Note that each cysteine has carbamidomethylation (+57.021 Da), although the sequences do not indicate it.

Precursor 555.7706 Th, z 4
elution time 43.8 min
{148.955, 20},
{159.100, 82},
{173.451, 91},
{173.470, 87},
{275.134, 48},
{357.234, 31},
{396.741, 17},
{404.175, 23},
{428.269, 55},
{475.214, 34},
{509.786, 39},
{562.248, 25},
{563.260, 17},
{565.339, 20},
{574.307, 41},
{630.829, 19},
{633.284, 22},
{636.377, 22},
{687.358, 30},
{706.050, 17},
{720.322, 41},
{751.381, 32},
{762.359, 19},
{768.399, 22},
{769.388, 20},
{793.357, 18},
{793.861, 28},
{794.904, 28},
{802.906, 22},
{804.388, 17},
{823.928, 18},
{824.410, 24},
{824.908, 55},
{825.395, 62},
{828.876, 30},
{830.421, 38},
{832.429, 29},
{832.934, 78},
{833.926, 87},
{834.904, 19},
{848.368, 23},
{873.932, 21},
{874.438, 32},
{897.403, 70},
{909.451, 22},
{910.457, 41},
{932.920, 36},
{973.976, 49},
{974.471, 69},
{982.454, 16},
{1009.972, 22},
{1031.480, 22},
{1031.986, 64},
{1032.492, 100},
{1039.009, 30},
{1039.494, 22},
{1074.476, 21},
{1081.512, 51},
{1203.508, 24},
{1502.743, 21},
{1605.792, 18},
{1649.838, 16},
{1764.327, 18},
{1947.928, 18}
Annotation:
m/z 1032.492: c20^2 isotope
m/z 159.100: z1
m/z 897.403: c17^2
m/z 974.471: z18^2 isotope
m/z 1031.986: c20^2
m/z 428.269: z4
m/z 973.976: z18^2
m/z 275.134: c3
m/z 574.307: z10^2
m/z 720.322: c8
m/z 509.786: z9^2
m/z 830.421: z15^2
m/z 932.920: c18^2
m/z 475.214: c5
m/z 874.438: z16^2 isotope
m/z 751.381: z13^2
m/z 357.234: z3
m/z 828.876: c16^2
m/z 687.358: z12^2
m/z 794.904: z14^2
m/z 793.861: c15^2 isotope
m/z 562.248: c6
m/z 1203.508: c12
m/z 848.368: c9
m/z 404.175: c4
m/z 636.377: z6
m/z 909.451: z17^2
m/z 633.284: c7
m/z 1074.476: c11
m/z 873.932: z16^2
m/z 565.339: z5
m/z 793.357: c15^2
m/z 396.741: z7^2
m/z 982.454: c19^2
Sequence: AGEEASASQEPEEPRAHAVVR - confident
Modified residues: none
Chemical formula: C91H146N30O35
Monoisotopic mass: 2219.0567 Da
Mass error: -1.5 ppm
Intensity explained: 55%
Bond coverage: 16 of 20
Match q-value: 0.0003
Protein: AP-4 complex accessory subunit RUSC1 (Rusc1, Q8BG26)

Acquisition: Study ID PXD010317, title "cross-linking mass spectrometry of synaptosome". The sample was prepared from Mus musculus. Experimental condition: run type: fraction series; strain: C57BL/6; material: hippocampus; extract: synaptosome fraction; treatment: DSSO cross-linking; fraction: SCX fraction 17. Proteolytic enzyme: trypsin. Acquisition details: instrument LTQ Orbitrap Elite, fragmentation ETD.